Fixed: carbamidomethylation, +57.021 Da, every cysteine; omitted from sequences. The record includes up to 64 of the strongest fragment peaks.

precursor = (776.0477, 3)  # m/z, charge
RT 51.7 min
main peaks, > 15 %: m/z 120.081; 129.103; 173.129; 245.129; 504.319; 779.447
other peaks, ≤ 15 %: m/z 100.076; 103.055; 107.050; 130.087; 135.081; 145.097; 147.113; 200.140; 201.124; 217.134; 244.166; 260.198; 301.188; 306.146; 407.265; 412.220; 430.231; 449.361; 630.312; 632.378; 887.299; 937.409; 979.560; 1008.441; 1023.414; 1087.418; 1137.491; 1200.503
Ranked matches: {"TVM[Oxidation]WDHGDELFSLFGAPFLK": "near certain"}
Modifications: oxidation on M3
Elemental formula: C110H156N24O30S
Monoisotopic mass: 2325.1140 Da
Error: +3.1 ppm
Bonds covered: 10 of 19
Protein match: Carboxylic ester hydrolase (LOC100050685, A0A9L0SFT5)
Residues: 449-468
Precursor neutral mass: 2325.121 Da
Fragment ions: 120.081 is immonium F, 129.103 is y1-H2O, 130.087 is y1-NH3, 147.113 is y1, 173.129 is a2, 201.124 is b2, 217.134 is internal PF-CO, 245.129 is internal PF, 260.198 is y2, 407.265 is y3, 504.319 is y4, 632.378 is y6, 779.447 is y7, 979.560 is y9, 1023.414 is b9-CH4SO, 1087.418 is b9, 1200.503 is b10

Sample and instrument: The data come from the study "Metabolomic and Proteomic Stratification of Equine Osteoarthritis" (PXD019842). The biological source of the sample is Equus caballus. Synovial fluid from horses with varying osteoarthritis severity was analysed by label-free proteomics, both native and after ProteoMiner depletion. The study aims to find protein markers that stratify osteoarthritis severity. Sample conditions: material: synovial fluid; extract: native (no depletion). Protein digestion was performed with trypsin. MS/MS acquired on Q Exactive.